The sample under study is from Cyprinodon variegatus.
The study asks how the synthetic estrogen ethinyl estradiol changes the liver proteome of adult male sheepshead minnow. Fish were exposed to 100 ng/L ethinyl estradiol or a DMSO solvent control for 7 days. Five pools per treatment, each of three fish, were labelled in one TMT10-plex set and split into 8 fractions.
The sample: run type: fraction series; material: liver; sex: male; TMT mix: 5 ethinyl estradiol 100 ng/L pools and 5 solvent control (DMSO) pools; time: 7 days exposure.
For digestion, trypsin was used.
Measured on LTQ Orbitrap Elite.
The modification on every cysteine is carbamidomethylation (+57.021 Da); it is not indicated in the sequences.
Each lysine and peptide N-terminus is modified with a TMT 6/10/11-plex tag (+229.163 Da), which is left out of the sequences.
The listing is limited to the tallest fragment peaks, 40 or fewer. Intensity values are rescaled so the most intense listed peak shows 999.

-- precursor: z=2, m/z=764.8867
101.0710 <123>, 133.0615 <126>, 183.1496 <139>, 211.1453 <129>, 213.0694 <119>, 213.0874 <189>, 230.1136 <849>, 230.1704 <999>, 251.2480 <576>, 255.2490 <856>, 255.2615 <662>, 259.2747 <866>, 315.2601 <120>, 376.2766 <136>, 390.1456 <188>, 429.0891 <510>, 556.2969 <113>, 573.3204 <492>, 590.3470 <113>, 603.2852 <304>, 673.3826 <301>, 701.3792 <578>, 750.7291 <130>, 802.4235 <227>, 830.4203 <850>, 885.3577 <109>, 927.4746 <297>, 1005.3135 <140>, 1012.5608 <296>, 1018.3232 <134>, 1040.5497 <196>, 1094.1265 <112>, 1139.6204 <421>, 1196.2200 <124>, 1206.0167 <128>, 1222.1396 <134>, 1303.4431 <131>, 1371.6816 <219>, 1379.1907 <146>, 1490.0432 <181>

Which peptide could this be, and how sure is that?
SQQQEPLVCPN
ID confidence: 99%

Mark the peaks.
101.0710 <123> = Imm-Q, 133.0615 <126> = y1+, 183.1496 <139> = ?, 211.1453 <129> = ?, 213.0694 <119> = ?, 213.0874 <189> = y2-NH3+, 230.1136 <849> = y2+, 230.1704 <999> = cleaved tag, 251.2480 <576> = ?, 255.2490 <856> = ?, 255.2615 <662> = ?, 259.2747 <866> = ?, 315.2601 <120> = ?, 376.2766 <136> = ?, 390.1456 <188> = y3+, 429.0891 <510> = ?, 556.2969 <113> = b3-NH3+, 573.3204 <492> = b3+, 590.3470 <113> = ?, 603.2852 <304> = ?, 673.3826 <301> = a4+, 701.3792 <578> = b4+, 750.7291 <130> = ?, 802.4235 <227> = a5+, 830.4203 <850> = b5+, 885.3577 <109> = ?, 927.4746 <297> = b6+, 1005.3135 <140> = ?, 1012.5608 <296> = a7+, 1018.3232 <134> = ?, 1040.5497 <196> = b7+, 1094.1265 <112> = ?, 1139.6204 <421> = b8+, 1196.2200 <124> = ?, 1206.0167 <128> = ?, 1222.1396 <134> = ?, 1303.4431 <131> = ?, 1371.6816 <219> = ?, 1379.1907 <146> = ?, 1490.0432 <181> = ?

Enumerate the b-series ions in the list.
b3, b4, b5, b6, b7 and b8.

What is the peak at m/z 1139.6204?
The ion b8+ accounts for m/z 1139.6204: the first 8 residues (SQQQEPLV), charge 1+.

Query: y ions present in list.
y1, y2 and y3.